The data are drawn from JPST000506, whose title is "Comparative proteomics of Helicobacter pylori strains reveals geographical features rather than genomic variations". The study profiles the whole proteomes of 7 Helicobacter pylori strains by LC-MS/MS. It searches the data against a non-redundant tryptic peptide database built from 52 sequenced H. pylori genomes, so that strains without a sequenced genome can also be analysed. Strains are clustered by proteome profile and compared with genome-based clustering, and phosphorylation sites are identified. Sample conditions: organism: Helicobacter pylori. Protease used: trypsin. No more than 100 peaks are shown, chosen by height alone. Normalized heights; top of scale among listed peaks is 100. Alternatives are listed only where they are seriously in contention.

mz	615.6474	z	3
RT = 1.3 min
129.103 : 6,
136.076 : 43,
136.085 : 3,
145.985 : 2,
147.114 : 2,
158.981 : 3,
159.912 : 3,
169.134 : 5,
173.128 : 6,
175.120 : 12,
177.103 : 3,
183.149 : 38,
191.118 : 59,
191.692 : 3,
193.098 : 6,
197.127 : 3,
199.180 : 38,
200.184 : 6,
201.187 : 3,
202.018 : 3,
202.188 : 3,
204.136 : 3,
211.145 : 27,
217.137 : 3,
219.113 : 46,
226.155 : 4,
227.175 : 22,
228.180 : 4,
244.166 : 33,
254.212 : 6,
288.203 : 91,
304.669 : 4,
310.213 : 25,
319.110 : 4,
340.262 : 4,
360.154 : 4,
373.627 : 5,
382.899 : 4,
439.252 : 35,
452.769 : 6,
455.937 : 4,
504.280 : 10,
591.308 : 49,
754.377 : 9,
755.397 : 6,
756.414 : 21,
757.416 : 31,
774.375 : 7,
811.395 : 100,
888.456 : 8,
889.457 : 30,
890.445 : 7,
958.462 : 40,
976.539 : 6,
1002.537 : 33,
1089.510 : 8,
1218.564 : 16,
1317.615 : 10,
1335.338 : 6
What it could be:
#1 AFVPLVEMFGYSTDLR (very strong)
Calculated monoisotopic mass: 1843.9179 Da
Precursor mass error: +1.4 ppm
Share of listed intensity explained: 64%
Cleavages seen: 11 of 15
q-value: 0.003
Protein's organism: Helicobacter pylori
Measured neutral mass: 1843.920 Da
Order not fixed by the main ion series: A1-F2, V3-L5, T13-D14
Ion assignments:
mz,ion
136.076,imm. Y
169.134,int(VP-CO)
175.120,y1
183.149,int(PL-CO)
191.118,a2
197.127,int(VP)
211.145,int(PL)
219.113,b2
288.203,y2
310.213,int(VPL)
439.252,int(PLVE)
504.280,y4
591.308,y5
754.377,y6
811.395,y7
958.462,y8
1089.510,y9
1218.564,y10
1317.615,y11